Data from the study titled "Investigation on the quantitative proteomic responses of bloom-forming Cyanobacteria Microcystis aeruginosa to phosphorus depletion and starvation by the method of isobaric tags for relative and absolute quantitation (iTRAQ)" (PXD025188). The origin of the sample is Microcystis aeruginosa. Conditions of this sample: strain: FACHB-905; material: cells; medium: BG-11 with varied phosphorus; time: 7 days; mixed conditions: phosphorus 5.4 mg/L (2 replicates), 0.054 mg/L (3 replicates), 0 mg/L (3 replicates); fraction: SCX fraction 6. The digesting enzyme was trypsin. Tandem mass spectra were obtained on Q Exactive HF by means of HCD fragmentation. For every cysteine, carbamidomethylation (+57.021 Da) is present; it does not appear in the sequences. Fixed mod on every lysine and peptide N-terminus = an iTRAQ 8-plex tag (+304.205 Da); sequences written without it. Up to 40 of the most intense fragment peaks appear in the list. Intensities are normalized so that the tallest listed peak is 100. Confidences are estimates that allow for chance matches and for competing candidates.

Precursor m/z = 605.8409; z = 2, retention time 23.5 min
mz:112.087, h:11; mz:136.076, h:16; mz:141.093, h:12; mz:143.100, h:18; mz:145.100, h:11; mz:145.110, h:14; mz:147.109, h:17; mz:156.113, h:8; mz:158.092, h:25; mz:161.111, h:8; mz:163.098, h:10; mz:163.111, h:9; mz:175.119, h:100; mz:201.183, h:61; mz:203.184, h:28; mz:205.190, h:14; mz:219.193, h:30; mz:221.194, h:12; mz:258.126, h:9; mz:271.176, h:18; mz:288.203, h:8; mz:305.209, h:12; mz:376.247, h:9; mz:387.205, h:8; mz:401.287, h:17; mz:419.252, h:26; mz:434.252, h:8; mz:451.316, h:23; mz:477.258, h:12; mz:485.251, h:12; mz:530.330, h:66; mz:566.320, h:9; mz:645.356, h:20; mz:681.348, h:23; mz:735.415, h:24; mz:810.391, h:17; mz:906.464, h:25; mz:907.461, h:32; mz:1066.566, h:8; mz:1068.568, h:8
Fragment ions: 112.087: immonium R-NH3 | 158.092: y1-NH3 | 175.119: y1 | 271.176: y2-NH3 | 288.203: y2 | 401.287: y3 | 419.252: b1 | 530.330: y4 | 566.320: b2 | 645.356: y5 | 681.348: b3 | 810.391: b4
Call: NFN[Deamidated]EILR (highly likely) / NFN[Deamidated]ELLR (less likely)
Leucine and isoleucine cannot be told apart here.
PTMs: deamidation on N3; Theoretical neutral mass: 1209.6660 Da; Precursor mass error: +1.0 ppm; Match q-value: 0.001; Precursor neutral mass: 1209.667 Da; Order taken from the database: none